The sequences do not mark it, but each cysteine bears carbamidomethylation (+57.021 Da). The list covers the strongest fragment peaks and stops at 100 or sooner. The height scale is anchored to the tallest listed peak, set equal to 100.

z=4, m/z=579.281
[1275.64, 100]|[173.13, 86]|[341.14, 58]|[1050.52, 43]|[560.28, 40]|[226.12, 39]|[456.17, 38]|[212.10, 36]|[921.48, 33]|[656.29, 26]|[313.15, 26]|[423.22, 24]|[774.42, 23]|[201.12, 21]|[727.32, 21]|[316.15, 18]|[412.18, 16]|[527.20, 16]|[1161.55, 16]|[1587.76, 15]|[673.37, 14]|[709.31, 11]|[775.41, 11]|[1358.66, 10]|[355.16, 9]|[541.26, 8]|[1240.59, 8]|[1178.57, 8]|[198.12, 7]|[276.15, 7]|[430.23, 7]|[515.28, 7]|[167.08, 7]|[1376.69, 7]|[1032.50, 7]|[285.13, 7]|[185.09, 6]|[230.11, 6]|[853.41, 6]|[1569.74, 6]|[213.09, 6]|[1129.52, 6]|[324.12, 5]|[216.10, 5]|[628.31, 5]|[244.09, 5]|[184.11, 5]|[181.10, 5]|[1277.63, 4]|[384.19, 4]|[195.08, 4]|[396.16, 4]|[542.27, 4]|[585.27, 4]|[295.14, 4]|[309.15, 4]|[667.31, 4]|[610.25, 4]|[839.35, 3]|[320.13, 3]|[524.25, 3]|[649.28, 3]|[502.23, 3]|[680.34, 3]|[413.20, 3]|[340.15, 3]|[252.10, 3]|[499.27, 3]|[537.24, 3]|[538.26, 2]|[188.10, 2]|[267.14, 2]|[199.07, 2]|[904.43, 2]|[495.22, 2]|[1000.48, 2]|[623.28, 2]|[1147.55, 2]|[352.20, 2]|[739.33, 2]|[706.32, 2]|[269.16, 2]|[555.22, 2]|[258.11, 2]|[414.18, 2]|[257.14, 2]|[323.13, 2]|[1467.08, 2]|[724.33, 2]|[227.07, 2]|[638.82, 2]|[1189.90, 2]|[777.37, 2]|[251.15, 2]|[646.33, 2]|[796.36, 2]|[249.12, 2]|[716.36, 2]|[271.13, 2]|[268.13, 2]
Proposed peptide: TVDPQDAPNTPQEFTIHFEK (high)
PTMs: none
Cleavages seen: 15 of 19
Source protein: Argininosuccinate synthase (SMACR_05724, A0A8S9A3T6)
Residues: 215-234
Measured neutral mass: 2313.095 Da
Peaks accounted for:
mz,ion
173.13,a2
184.11,internal-PN-CO
185.09,internal-DP-CO
188.10,internal-NT-CO
198.12,internal-PQ-CO
201.12,b2
212.10,internal-PN
213.09,internal-DP
216.10,internal-NT
226.12,internal-PQ
230.11,internal-QE-CO
244.09,internal-QD
249.12,internal-FT
251.15,internal-IH
258.11,internal-QE
276.15,y2
295.14,internal-PNT-H2O
313.15,internal-PNT
316.15,b3
341.14,internal-DPQ
352.20,internal-TIH
355.16,internal-PQE
384.19,internal-APNT
396.16,internal-HFE-H2O
412.18,internal-PQDA
413.20,b4
414.18,internal-HFE
423.22,y3
456.17,internal-DPQD
502.23,internal-PQEF
538.26,internal-PNTPQ
541.26,b5
542.27,y4-H2O
560.28,y4
623.28,internal-PQDAPN
656.29,b6
667.31,internal-PNTPQE
673.37,y5
680.34,y11-NH3++
709.31,b7-H2O
716.36,internal-PQEFTI
727.32,b7
774.42,y6
921.48,y7
1050.52,y8
1161.55,y9-NH3
1275.64,y10
1358.66,y11-H2O
1376.69,y11

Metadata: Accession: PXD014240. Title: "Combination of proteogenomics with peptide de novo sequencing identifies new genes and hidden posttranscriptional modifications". Biological source: Sordaria macrospora. Recorded for this sample: strain: R19027 (wild type); genotype: wild type; genome: PRJNA391581; material: mycelium; time: 7 days; medium: BMM liquid medium; method: trypsin digestion, pH 8. The digesting enzyme was trypsin.